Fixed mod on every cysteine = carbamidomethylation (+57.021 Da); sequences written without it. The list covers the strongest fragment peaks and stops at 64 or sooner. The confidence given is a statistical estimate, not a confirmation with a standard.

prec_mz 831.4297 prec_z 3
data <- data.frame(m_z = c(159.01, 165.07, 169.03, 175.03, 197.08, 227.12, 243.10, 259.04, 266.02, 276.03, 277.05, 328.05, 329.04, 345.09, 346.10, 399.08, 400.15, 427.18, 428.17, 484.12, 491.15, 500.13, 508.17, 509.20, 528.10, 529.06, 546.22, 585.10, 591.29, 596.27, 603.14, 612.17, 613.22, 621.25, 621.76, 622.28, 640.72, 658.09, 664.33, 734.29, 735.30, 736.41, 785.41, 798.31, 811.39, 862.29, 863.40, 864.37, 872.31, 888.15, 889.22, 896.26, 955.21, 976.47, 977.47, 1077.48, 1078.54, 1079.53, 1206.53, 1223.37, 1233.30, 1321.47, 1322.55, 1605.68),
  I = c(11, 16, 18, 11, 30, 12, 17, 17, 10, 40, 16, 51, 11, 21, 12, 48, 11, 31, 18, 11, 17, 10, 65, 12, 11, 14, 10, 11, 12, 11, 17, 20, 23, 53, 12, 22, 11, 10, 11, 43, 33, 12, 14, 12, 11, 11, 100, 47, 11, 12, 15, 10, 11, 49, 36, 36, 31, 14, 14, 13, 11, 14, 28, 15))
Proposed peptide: FQPVMVGEPSVDETIEILYGLR
Confidence: 99%
PTMs: none
Molecular formula: C113H178N26O35S
Calculated mass: 2491.2669 Da
Error: +0.2 ppm
Share of listed intensity explained: 51%
Protein match: ATPase AAA-2 (Tery_2437, Q112C2)
Protein positions: 333-354
Fragment ions: 175.03 y(1), 259.04 b(2)-NH3, 276.03 b(2), 328.05 y(3)-NH3, 345.09 y(3), 491.15 y(4)-NH3, 508.17 y(4), 509.20 y(4) iso1, 585.10 b(5)-H2O, 603.14 b(5), 621.25 y(5), 734.29 y(6), 863.40 y(7), 864.37 y(7) iso1, 896.26 y(16)²⁺, 976.47 y(8), 977.47 y(8) iso1, 1077.48 y(9), 1078.54 y(9) iso1, 1206.53 y(10), 1321.47 y(11)

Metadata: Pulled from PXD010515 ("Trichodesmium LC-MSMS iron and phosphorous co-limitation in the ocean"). Sample from Trichodesmium erythraeum IMS101. Recorded for this sample: strain: IMS101. Proteolytic enzyme: trypsin. Instrument used: Orbitrap Fusion. Expect fragment mass errors of up to 0.5 m/z.